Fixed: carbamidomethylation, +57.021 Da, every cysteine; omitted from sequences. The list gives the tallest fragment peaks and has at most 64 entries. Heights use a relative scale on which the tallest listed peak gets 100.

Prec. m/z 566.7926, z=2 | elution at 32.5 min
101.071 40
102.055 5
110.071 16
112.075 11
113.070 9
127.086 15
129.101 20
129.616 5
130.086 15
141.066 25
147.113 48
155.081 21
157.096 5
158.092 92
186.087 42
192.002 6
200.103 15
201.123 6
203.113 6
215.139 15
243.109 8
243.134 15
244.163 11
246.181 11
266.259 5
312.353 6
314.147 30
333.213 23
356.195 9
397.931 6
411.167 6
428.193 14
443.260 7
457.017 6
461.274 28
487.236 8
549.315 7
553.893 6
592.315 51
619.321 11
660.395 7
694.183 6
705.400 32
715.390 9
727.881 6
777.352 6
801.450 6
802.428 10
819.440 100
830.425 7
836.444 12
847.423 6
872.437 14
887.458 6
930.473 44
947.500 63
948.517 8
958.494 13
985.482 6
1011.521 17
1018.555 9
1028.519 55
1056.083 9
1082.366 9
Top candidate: NAQNLMQSVK (99%)
Mods: none; Formula: C46H81N15O16S; Precursor error: +0.0 ppm; Source protein: Vinculin (VCL, P18206); Protein positions: 1094-1103; Protein's organism: Homo sapiens; Neutral mass: 1131.571 Da; Residues the ladder does not order: none
Interpreted peaks:
- 147.113: y1
- 246.181: y2
- 333.213: y3
- 461.274: y4
- 592.315: y5
- 705.400: y6
- 819.440: y7
- 947.500: y8
- 1018.555: y9
- 186.087: b2
- 314.147: b3
- 428.193: b4
- 129.101: y1-H2O
- 130.086: y1-NH3
- 443.260: y4-H2O
- 802.428: y7-NH3
- 930.473: y8-NH3
- 411.167: b4-NH3
- 158.092: a2
- 200.103: int. AQ
- 243.109: int. QN
- 356.195: int. QNL
- 487.236: int. QNLM
- 101.071: imm Q

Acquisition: The sample was taken from Homo sapiens. How were the ions fragmented? By HCD.